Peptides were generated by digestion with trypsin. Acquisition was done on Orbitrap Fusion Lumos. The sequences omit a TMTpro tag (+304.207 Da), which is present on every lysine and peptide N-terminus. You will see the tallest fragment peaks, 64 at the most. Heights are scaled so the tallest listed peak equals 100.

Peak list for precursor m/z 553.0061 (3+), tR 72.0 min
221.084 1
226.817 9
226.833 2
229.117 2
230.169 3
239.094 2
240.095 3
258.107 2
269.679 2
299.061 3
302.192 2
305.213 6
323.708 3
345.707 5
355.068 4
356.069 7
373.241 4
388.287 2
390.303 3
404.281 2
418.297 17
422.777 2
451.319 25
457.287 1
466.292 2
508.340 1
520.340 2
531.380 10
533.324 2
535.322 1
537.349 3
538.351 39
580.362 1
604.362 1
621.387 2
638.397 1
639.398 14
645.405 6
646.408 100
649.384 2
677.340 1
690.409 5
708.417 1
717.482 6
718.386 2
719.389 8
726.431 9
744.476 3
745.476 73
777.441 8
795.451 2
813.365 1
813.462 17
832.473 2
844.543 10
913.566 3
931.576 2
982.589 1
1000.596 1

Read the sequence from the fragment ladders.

The uncharged mass of the precursor at m/z 553.0061 (3+) is 1655.996 Da.

Reading the y ions from the C-terminus, with water plus a proton (19.018) as the start:
y1 451.319: +432.301 = K(+304.21)
y2 538.351: +87.032 = S
y3 639.398: +101.047 = T
y4 726.431: +87.033 = S
y5 813.462: +87.031 = S
Difference between MH+ and the last y ion: 843.54 = an unassigned stretch

b fragments, read from the N-terminus, starting with one proton (1.007):
b1 418.297: +417.290 = L/I with the terminal +304.21
b2 531.380: +113.083 = L/I
b3 646.408: +115.028 = D
b4 745.476: +99.068 = V
b5 844.543: +99.067 = V
b6 931.576: +87.033 = S

With a calculated mass of 1655.995 Da, IIDVVSSTSK is the matched peptide. Caveat: nothing in these steps tells L from I.

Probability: 99%
Explained peaks: 646.41 -> b3, 745.48 -> b4, 538.35 -> y2, 451.32 -> y1, 813.46 -> y5, 418.30 -> b1, 639.40 -> y3, 844.54 -> b5, 531.38 -> b2, 726.43 -> y4, 717.48 -> a4, 305.21 -> tag ion, 913.57 -> b6-H2O, 390.30 -> a1, 621.39 -> y3-H2O, 931.58 -> b6, 269.68 -> y2++, 795.45 -> y5-H2O, 229.12 -> int. ID, 520.34 -> y2-H2O, 708.42 -> y4-H2O, 1000.60 -> b7-H2O